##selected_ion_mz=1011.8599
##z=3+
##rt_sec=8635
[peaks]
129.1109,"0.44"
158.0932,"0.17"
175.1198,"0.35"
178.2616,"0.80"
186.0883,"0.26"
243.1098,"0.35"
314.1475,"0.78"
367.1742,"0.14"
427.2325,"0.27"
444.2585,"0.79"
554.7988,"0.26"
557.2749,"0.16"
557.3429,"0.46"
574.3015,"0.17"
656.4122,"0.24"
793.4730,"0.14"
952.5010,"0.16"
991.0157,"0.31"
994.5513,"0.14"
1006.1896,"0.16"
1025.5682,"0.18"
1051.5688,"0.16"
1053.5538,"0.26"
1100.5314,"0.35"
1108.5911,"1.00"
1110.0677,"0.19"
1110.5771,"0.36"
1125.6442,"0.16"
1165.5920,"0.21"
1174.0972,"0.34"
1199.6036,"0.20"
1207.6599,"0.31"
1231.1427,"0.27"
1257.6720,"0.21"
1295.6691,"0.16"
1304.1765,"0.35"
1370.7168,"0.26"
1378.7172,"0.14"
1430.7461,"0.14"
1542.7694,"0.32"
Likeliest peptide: NAGAIFIGAHTPEVIGDYVGGSNHVLPTAR
Estimated confidence: 99%
PTMs: none; Calculated monoisotopic mass: 3032.5468 Da; Precursor error: +3.6 ppm; Intensity explained: 77%; Cleavages seen: 21 of 29; Organism: Rhizobium etli; Residues whose order the peaks leave open: N1-A2, G8-A9, P12-V14, G16-D17, S22-N23, P27-A29
Matched peaks: [(158.0932, "a2"), (175.1198, "y1"), (186.0883, "b2"), (243.1098, "b3"), (314.1475, "b4"), (367.1742, "int GAHT"), (427.2325, "b5"), (444.2585, "y4"), (554.7988, "y11++"), (557.2749, "b6-NH3"), (557.3429, "y5"), (574.3015, "b6"), (656.4122, "y6"), (793.4730, "y7"), (952.5010, "b10"), (991.0157, "y19++"), (994.5513, "y9"), (1006.1896, "p-NH3+++"), (1051.5688, "y10"), (1053.5538, "b11"), (1108.5911, "y11"), (1110.0677, "y21++"), (1110.5771, "y21++ iso1"), (1165.5920, "y23-NH3++"), (1174.0972, "y23++"), (1207.6599, "y12"), (1295.6691, "b26++"), (1304.1765, "y25++"), (1370.7168, "y13"), (1378.7172, "b14"), (1542.7694, "y15")]

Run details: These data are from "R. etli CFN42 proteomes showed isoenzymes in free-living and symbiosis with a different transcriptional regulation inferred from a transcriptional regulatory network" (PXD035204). The sample derives from Rhizobium etli CFN 42. Conditions of this sample: strain: CFN42; material: bacteroids from root nodules; setting: symbiosis with Phaseolus vulgaris; time: 18 days post-inoculation. Digestion enzyme: trypsin. Instrument: LTQ (fragmentation by HCD).